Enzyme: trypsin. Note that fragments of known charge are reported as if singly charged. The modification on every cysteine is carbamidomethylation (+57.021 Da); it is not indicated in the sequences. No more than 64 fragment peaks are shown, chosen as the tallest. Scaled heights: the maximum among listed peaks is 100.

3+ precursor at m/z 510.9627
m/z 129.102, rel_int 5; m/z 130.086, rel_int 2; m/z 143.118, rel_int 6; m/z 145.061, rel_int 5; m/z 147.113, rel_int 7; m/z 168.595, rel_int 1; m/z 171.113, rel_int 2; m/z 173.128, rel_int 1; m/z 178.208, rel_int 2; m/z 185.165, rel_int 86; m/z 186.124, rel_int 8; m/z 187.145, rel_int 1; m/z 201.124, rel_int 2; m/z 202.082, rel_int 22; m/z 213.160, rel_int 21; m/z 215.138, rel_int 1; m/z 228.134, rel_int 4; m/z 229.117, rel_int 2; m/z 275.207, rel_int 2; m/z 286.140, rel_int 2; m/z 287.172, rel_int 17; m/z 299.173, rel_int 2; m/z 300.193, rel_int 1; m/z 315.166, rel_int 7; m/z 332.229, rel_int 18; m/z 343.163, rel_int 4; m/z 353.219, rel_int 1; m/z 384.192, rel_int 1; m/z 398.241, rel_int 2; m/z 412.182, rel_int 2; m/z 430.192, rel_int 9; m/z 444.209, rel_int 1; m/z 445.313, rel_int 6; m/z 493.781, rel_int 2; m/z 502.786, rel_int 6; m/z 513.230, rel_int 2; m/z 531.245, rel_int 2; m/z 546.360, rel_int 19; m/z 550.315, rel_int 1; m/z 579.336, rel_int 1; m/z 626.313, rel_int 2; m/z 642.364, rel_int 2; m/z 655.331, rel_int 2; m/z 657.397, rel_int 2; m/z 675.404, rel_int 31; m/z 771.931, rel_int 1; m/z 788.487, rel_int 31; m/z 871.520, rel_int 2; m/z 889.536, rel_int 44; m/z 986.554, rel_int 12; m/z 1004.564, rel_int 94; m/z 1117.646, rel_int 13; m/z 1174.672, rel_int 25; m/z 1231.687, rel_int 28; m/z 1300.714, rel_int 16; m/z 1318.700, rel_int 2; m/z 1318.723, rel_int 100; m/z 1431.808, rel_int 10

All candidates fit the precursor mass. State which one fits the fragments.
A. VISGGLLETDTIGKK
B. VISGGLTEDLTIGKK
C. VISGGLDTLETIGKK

C

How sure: 99%
Peak annotations: y13 (1318.72) | y9 (1004.56) | a2 (185.17) | y8 (889.54) | y6 (675.40) | y7 (788.49) | y12 (1231.69) | y11 (1174.67) | internal SGG (202.08) | b2 (213.16) | y5 (546.36) | y3 (332.23) | y13-H2O (1300.71) | y10 (1117.65) | y9-H2O (986.55) | y14 (1431.81) | internal GK (186.12) | y1 (147.11) | internal ISGG (315.17) | y4 (445.31) | y9(2+) (502.79) | internal GL-CO (143.12) | internal SG (145.06) | y1-H2O (129.10) | internal GGL (228.13) | internal GGLD (343.16) | internal GLD (286.14) | y1-NH3 (130.09) | internal IS (201.12) | internal LD (229.12) | y6-H2O (657.40) | y2 (275.21) | internal GL (171.11) | y8-H2O (871.52) | y9-H2O(2+) (493.78) | internal IS-CO (173.13) | internal TL (215.14) | b3 (300.19) | internal TL-CO (187.15)